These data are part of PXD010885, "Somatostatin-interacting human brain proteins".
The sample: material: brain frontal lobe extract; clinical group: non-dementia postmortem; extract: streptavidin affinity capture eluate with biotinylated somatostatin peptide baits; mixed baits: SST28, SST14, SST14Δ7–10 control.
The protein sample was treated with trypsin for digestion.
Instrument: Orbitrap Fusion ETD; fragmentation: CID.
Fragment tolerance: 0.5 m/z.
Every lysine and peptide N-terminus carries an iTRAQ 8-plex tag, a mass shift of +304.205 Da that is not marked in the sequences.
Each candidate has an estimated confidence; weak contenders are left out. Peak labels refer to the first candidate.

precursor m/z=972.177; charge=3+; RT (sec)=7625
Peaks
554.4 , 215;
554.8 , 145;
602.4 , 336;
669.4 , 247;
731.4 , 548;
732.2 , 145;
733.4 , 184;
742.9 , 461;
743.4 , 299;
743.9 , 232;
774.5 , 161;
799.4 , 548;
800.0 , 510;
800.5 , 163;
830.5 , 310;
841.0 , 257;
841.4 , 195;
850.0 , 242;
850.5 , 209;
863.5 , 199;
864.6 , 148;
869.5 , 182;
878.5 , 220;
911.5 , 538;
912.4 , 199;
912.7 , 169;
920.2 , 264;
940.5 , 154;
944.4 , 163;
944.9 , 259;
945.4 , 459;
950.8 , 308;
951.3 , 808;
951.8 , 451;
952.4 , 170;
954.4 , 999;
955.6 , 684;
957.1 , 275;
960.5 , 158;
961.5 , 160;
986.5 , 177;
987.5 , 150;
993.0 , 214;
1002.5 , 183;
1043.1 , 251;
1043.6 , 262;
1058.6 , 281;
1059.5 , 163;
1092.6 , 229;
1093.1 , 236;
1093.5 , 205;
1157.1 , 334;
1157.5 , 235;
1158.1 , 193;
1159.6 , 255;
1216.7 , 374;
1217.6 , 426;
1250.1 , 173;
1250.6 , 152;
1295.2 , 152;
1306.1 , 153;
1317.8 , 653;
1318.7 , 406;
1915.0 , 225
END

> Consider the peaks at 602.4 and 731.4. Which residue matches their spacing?
Taking the difference yields 129.0, in agreement with glutamate (E), residue mass 129.0.

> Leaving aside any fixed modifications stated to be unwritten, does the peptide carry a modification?
Yes (oxidation on M10).

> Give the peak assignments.
602.4 y4, 731.4 y5 +E, 830.5 y6 +V, 1058.6 y8 +DL, 1159.6 y9 +T, 1216.7 y10 +G, 1317.8 y11 +T, 954.4 y16++, 1002.5 y17++ +P, 774.5 b4, 911.5 b5 +H, 554.4 b7++ +PV, 669.4 b9++ +TE, 742.9 b10++ +M[Oxidation], 799.4 b11++ +I, 850.0 b12++ +T, 878.5 b13++ +G, 986.5 b15++ +TD, 1043.1 b16++ +L, 1092.6 b17++ +V, 1157.1 b18++ +E, 1250.1 b19++ +W, 841.0 b12-H2O++, 869.5 b13-H2O++, 920.2 b14-H2O++, 912.4 b5 isotope, 1059.5 y8 isotope, 1318.7 y11 isotope

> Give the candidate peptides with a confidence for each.
LQVEHPVTEM[Oxidation]ITGTDLVEWQLR [firm]

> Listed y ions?
y4, y5, y6, y8, y9, y10, y11, y16 and y17.

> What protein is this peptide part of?
Methylcrotonoyl-CoA carboxylase subunit alpha, mitochondrial (MCCC1, Q96RQ3), residues 340 to 361.

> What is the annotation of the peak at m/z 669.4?
That peak, m/z 669.4, is b9++: the first 9 residues (LQVEHPVTE), charge 2+.